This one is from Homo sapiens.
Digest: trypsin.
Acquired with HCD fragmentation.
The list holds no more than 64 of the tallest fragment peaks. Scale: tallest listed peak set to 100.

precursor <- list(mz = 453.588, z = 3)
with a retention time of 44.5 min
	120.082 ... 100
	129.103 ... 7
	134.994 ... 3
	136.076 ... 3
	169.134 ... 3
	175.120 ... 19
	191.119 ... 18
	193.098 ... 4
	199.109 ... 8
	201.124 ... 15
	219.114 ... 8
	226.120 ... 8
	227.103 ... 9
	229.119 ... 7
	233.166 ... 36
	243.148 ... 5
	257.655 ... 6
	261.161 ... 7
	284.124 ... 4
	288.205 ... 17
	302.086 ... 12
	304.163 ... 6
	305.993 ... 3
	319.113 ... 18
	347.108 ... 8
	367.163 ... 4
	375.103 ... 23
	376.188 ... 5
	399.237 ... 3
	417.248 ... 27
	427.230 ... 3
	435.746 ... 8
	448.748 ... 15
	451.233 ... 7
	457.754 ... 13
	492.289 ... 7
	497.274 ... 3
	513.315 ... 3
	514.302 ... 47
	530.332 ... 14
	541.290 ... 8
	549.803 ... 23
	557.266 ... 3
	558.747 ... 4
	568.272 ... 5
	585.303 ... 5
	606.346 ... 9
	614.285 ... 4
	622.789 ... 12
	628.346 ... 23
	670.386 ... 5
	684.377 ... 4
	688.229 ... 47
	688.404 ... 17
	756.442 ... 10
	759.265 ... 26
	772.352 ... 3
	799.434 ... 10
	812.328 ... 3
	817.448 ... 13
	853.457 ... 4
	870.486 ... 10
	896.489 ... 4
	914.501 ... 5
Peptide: FLDLNKNPLQ(+0.98)R
How sure: 0.99
Competing matches: none in contention
Modifications: deamidation on Q10 | Molecular formula: C61H99N17O18 | Calculated mass: 1357.7354 Da | Matched intensity: 51% | Bonds covered: 10 of 10 | Source protein: Leucine-rich repeat neuronal protein 2 (LRRN2, O75325) | Protein's organism: Homo sapiens
Matched peaks: 175.120: y1; 304.163: y2; 417.248: y3; 514.302: y4; 257.655: y4^2; 628.346: y5; 756.442: y6; 870.486: y7; 435.746: y7^2; 492.289: y8^2; 549.803: y9^2; 606.346: y10^2; 261.161: b2; 376.188: b3; 399.237: y3-H2O; 497.274: y4-NH3; 853.457: y7-NH3; 427.230: y7-NH3^2; 541.290: y9-NH3^2; 243.148: b2-H2O; 585.303: b5-H2O; 233.166: a2; 201.124: LD-CO internal; 229.119: LD internal; 120.082: F immonium